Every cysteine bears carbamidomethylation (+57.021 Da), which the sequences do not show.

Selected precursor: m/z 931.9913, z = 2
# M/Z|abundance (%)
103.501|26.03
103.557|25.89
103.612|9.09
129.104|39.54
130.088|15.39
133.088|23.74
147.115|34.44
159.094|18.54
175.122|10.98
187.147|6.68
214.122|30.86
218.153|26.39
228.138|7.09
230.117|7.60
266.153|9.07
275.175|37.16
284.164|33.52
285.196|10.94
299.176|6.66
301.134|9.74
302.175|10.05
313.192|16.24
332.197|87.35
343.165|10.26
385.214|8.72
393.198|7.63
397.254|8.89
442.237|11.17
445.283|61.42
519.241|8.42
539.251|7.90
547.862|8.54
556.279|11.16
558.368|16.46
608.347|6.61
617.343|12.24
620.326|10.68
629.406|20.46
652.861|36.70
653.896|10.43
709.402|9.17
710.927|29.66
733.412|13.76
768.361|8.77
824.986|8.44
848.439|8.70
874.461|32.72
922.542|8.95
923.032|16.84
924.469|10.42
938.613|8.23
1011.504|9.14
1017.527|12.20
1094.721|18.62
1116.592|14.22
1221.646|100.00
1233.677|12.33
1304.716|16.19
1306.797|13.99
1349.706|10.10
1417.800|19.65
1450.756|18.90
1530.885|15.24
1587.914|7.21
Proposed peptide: no peptide assigned
Measured neutral mass: 1861.968 Da

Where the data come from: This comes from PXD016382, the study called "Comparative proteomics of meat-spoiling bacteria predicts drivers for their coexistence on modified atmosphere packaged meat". Conditions of this sample: material: bacterial cells; medium: meat simulation medium; time: exponential growth phase. Digestion protease: trypsin. The mass spectrometer used was Q Exactive HF-X, with HCD as the fragmentation method.